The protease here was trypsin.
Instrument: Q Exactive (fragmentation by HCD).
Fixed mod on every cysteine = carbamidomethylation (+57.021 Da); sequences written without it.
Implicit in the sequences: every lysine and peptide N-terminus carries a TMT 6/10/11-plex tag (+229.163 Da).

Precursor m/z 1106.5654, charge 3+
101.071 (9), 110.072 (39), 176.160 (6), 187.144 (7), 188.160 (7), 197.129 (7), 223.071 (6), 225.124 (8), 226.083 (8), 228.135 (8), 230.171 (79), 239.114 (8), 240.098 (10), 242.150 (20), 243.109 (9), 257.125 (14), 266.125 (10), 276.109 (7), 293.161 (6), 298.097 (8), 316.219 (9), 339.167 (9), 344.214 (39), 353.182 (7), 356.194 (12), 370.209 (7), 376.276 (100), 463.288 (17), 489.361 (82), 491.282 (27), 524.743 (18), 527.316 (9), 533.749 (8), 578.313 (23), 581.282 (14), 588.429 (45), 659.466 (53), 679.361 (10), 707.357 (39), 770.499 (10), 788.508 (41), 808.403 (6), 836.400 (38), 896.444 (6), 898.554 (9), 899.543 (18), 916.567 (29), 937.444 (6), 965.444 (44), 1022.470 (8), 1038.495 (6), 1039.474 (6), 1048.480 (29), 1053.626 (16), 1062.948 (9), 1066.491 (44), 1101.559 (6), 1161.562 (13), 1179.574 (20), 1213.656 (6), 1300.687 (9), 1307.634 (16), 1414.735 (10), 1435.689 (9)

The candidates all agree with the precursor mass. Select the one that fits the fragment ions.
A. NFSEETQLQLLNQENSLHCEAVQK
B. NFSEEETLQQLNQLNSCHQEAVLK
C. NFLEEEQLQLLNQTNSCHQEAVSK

Best fit: B
Count the b and y ions that match: 10 for A, 21 for B and 3 for C.

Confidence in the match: 99%
Explained peaks:
m/z 376.276: y1
m/z 489.361: y2
m/z 230.171: whole tag
m/z 659.466: y4
m/z 588.429: y3
m/z 965.444: b6
m/z 1066.491: b7
m/z 788.508: y5
m/z 110.072: imm. H
m/z 344.214: b1
m/z 707.357: b4
m/z 836.400: b5
m/z 1048.480: b7-H2O
m/z 916.567: y6
m/z 491.282: b2
m/z 578.313: b3
m/z 242.150: internal LQ
m/z 1179.574: b8
m/z 899.543: y6-NH3
m/z 463.288: a2
m/z 1307.634: b9
m/z 1053.626: y7
m/z 257.125: internal QQ
m/z 1161.562: b8-H2O
m/z 356.194: internal QLN
m/z 770.499: y5-H2O
m/z 679.361: a4
m/z 266.125: internal HQ
m/z 1414.735: y10
m/z 101.071: imm. Q
m/z 527.316: y7++
m/z 316.219: a1
m/z 898.554: y6-H2O
m/z 1300.687: y9
m/z 1435.689: b10
m/z 243.109: internal NQ
m/z 298.097: internal CH
m/z 228.135: internal LN
m/z 370.209: internal LQQ
m/z 1213.656: y8
m/z 1038.495: a7
m/z 937.444: a6
m/z 808.403: a5